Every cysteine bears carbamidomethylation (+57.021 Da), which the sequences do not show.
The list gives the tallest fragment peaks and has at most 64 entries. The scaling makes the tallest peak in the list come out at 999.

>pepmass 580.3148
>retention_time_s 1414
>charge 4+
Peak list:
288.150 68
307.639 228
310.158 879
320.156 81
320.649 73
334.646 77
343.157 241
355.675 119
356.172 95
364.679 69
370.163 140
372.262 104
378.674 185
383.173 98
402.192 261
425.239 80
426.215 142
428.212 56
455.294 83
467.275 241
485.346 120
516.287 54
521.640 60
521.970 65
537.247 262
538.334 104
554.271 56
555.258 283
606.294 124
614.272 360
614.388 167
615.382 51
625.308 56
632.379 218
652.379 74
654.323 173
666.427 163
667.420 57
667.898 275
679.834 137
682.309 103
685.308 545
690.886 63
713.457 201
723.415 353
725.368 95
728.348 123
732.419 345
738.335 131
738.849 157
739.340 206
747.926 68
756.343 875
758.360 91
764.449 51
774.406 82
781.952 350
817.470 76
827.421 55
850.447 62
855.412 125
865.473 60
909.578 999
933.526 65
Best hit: MRNPDAAVEAK[Biotin]PVVELKPK
ID confidence: 90%
Modified residues: biotinylation on K11 | Theoretical neutral mass: 2317.2286 Da | Precursor mass error: +0.6 ppm | Share of listed intensity explained: 67% | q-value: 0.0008
Annotation:
m/z 909.578: y8+
m/z 756.343: b7+
m/z 685.308: b6+
m/z 614.272: b5+
m/z 723.415: y11-H2O++
m/z 781.952: y12++
m/z 732.419: y11++
m/z 555.258: internal EAK[Biotin]
m/z 667.898: y10++
m/z 537.247: internal EAK[Biotin]-H2O
m/z 402.192: b3+
m/z 343.157: b6++
m/z 307.639: b5++
m/z 632.379: y9++
m/z 713.457: y6+
m/z 378.674: b7++
m/z 614.388: y5+
m/z 426.215: internal AK[Biotin]
m/z 370.163: b7-NH3++
m/z 738.335: b7-H2O+
m/z 855.412: b8+
m/z 728.348: a7+
m/z 485.346: y4+
m/z 372.262: y3+
m/z 455.294: y8++
m/z 425.239: internal PVVE
m/z 334.646: b6-NH3++
m/z 817.470: y13++
m/z 288.150: b2+
m/z 521.970: y12+++ isotope
m/z 521.640: y12+++
m/z 428.212: b8++
m/z 827.421: a8+

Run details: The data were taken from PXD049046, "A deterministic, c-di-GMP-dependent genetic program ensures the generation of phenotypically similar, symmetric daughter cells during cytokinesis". The analysed material came from Myxococcus xanthus. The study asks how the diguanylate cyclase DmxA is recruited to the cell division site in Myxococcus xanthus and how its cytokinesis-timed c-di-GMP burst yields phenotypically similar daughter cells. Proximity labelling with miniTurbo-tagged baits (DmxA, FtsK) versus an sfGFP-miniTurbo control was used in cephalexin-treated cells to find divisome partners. The sample: material: cells; treatment: biotin 100 µM and cephalexin 35 µg/ml; time: 4 h; medium: 1% CTT liquid medium; extract: streptavidin enrichment of biotinylated proteins, on-bead tryptic digest. The sample was digested using trypsin. MS2 spectra: HCD, acquired on Orbitrap Exploris 480.